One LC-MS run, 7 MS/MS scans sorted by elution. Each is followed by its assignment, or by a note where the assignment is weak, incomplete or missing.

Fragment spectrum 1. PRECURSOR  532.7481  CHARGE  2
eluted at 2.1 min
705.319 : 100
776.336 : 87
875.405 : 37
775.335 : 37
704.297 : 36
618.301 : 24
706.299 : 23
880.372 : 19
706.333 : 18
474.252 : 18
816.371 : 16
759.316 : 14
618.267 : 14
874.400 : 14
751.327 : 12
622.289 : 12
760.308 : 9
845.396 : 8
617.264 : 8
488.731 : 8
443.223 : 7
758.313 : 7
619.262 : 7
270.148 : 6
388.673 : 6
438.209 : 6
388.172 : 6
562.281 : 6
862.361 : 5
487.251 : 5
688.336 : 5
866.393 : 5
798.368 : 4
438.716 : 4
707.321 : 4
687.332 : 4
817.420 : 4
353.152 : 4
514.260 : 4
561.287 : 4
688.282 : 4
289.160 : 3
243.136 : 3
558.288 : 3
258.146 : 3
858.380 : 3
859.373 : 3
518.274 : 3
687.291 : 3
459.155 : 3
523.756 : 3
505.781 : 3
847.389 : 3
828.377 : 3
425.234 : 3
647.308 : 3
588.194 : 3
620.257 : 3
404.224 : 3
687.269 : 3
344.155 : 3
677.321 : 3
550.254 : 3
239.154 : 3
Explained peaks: no assignments
Interpretation: none found

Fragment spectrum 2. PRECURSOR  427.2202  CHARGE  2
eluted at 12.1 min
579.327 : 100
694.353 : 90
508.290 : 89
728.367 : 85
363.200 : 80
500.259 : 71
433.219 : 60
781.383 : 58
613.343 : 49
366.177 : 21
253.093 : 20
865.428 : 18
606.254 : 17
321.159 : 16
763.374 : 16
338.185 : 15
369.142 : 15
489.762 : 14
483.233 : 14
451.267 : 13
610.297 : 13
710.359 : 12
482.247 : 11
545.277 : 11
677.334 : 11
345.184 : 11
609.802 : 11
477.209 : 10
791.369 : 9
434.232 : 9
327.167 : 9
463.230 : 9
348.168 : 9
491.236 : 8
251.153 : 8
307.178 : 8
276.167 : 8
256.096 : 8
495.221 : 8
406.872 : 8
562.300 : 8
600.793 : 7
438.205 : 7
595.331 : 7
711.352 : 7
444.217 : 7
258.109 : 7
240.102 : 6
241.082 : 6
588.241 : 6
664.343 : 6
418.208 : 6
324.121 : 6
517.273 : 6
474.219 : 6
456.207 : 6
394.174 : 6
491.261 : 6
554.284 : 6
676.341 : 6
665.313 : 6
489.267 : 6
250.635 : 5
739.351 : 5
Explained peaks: no assignments
Interpretation: no reliable match
Some peaks fit a peptide that may have been co-isolated: SKEEQELHDIHSTR, charge 4, m/z 427.96; its peaks: y2 276.167, y3 363.200, b4 474.219, y4 500.259, y5 613.343, y6 728.367, y7 865.428

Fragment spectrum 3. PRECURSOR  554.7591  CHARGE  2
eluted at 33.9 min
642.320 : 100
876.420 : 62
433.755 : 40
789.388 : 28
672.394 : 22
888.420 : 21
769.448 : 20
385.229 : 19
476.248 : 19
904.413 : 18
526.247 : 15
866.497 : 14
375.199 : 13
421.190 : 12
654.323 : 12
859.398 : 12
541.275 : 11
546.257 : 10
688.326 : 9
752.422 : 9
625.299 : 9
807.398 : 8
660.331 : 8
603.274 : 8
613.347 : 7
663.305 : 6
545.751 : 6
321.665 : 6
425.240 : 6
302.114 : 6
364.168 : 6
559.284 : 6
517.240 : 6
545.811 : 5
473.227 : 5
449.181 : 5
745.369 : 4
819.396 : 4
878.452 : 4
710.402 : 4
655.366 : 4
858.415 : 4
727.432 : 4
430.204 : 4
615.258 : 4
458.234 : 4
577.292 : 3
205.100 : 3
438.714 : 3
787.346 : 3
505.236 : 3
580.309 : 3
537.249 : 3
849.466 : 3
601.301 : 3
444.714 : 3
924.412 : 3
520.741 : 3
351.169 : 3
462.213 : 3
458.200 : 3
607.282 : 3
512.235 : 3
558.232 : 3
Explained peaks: no assignments
Interpretation: none found

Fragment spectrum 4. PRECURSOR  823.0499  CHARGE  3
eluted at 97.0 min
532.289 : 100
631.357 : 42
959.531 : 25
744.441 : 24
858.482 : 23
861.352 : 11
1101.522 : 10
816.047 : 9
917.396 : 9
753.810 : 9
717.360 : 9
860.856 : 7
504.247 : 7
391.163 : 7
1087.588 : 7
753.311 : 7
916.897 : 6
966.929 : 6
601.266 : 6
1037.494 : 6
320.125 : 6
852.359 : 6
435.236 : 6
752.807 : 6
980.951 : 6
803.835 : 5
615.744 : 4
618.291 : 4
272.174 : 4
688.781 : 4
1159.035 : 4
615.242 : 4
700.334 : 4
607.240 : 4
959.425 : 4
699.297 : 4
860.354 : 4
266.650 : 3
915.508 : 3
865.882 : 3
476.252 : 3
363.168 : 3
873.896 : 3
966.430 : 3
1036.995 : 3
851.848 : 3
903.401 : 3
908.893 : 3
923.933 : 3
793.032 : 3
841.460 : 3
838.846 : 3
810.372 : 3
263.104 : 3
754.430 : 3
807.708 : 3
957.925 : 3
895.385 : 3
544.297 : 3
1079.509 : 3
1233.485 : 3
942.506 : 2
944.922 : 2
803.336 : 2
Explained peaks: no assignments
Interpretation: none found

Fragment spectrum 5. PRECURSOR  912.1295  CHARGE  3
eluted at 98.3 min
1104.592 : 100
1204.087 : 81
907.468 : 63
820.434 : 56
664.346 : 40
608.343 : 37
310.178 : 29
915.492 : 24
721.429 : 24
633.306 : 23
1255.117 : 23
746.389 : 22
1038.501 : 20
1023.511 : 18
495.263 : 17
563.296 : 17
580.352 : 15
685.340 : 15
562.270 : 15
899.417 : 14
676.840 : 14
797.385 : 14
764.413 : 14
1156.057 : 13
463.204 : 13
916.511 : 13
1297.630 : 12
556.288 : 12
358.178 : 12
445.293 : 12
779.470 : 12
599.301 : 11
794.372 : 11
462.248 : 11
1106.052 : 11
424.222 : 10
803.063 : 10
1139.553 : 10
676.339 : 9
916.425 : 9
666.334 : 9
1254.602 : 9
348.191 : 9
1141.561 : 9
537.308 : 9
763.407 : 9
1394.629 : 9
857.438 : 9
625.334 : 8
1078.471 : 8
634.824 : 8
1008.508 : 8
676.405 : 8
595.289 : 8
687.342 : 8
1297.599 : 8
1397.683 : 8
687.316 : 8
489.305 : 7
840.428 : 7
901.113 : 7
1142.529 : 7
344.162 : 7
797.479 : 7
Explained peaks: no assignments
Interpretation: unassigned
Some peaks fit a peptide that may have been co-isolated: LPTPTYGDLNHLVSATM[+15.9949]SGVTTC[+71.0371]LR, charge 3, m/z 912.12; its peaks: y3 462.248, y4 563.296, y5 664.346, y7 820.434, y8 907.468

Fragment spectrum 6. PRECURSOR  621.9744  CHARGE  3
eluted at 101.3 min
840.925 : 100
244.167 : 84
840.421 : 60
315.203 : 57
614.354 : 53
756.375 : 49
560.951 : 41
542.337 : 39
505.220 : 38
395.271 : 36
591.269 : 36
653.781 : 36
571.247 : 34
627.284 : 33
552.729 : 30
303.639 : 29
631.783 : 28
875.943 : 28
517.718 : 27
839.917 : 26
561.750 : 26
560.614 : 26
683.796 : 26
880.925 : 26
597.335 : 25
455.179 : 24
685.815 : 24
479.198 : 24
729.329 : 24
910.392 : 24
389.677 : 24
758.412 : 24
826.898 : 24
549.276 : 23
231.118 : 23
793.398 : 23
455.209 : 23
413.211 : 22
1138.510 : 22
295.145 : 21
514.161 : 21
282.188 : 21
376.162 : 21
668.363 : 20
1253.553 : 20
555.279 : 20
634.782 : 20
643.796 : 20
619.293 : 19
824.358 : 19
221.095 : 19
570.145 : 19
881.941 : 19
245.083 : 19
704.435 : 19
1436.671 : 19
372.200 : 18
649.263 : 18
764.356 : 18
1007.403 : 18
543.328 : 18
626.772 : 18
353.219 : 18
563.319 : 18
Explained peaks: no assignments
Interpretation: unidentified

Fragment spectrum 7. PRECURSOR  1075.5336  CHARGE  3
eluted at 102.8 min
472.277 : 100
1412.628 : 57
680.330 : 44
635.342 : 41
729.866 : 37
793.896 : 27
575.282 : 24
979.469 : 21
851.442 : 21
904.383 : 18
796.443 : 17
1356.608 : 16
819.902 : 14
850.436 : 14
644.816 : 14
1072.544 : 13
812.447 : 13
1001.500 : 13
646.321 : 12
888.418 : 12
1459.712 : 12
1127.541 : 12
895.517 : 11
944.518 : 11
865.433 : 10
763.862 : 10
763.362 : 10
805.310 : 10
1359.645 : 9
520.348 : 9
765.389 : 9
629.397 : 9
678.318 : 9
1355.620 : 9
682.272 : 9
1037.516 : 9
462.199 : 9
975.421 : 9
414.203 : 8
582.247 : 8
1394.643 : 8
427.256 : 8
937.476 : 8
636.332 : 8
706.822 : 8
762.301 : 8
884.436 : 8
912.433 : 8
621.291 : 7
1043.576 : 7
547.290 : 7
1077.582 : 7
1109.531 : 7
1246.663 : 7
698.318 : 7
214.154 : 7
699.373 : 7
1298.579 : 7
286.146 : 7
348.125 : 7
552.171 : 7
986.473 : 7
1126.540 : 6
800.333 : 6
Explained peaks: no assignments
Interpretation: unidentified
Some peaks fit a peptide that may have been co-isolated: AFAGDIANQLATDAVQILGGNGFNTEYPVEK, charge 3, m/z 1075.20; its peaks: b5 462.199, y4 472.277, b6 575.282, y5 635.342, b7 646.321, y7 865.433, b9 888.418, y8 979.469, b10 1001.500, b11 1072.544, y9 1126.540, b14 1359.645

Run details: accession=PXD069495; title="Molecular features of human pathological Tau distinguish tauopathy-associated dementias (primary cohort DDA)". The sample was taken from Homo sapiens. Experimental condition: material: cerebral cortex; clinical group: chronic traumatic encephalopathy; extract: sarkosyl-insoluble fraction. The enzyme used for digestion was trypsin. The measurements were made on timsTOF Pro.